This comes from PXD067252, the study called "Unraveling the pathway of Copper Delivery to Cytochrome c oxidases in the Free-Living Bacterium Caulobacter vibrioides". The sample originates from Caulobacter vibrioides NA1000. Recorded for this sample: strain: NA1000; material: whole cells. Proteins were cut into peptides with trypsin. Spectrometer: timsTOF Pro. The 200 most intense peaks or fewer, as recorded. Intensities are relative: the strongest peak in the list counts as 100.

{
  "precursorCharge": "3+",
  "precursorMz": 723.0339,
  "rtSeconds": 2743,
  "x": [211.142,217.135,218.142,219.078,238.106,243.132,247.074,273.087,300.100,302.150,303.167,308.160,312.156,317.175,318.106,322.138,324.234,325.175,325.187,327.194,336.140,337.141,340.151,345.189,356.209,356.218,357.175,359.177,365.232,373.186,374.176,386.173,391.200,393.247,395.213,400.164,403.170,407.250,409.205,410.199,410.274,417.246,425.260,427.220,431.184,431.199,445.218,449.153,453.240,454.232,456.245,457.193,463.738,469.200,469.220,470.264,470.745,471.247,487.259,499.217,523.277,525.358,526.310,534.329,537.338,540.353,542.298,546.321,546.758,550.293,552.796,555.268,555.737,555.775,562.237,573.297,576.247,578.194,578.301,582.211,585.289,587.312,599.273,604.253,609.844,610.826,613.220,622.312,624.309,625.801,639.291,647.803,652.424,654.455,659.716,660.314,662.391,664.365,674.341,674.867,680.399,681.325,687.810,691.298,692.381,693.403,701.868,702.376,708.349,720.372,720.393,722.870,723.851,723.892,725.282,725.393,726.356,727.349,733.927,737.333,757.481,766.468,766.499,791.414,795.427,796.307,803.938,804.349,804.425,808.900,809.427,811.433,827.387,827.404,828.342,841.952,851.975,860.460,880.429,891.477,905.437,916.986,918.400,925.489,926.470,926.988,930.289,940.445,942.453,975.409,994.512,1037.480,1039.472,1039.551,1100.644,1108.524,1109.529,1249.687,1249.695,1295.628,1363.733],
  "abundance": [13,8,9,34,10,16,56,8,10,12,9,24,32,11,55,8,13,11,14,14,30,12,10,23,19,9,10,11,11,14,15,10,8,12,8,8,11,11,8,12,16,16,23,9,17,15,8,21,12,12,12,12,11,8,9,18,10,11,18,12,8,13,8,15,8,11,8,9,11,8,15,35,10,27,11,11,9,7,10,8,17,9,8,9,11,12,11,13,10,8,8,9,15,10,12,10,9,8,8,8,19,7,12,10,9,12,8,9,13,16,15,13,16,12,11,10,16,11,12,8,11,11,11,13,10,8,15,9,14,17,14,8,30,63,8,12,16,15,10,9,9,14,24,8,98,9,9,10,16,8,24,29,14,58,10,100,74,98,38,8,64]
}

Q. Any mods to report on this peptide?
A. No, nothing to report.

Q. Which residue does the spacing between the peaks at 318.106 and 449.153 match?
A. Here the gap is 131.047, a match for methionine (M) with its residue mass of 131.040.

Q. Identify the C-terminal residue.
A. Arginine, i.e. R.

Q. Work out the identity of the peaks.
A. 425.26 y3, 726.36 y6, 827.40 y7, 926.47 y8, 463.74 y8(2+), 1039.55 y9, 1249.69 y11, 1363.73 y12, 925.49 y16(2+), 247.07 b2, 318.11 b3, 449.15 b4, 562.24 b5, 918.40 b8, 940.45 b17(2+), 407.25 y3-H2O, 708.35 y6-H2O, 916.99 y16-NH3(2+), 300.10 b3-H2O, 219.08 a2, 325.19 internal INP, 356.22 internal LEI, 357.18 internal EIN, 374.18 internal MLE, 454.23 internal EINP, 487.26 internal MLEI

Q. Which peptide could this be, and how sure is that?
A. DMAMLEINPLIVTADDHLR
How sure: 0.99

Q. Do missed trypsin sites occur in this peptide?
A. No.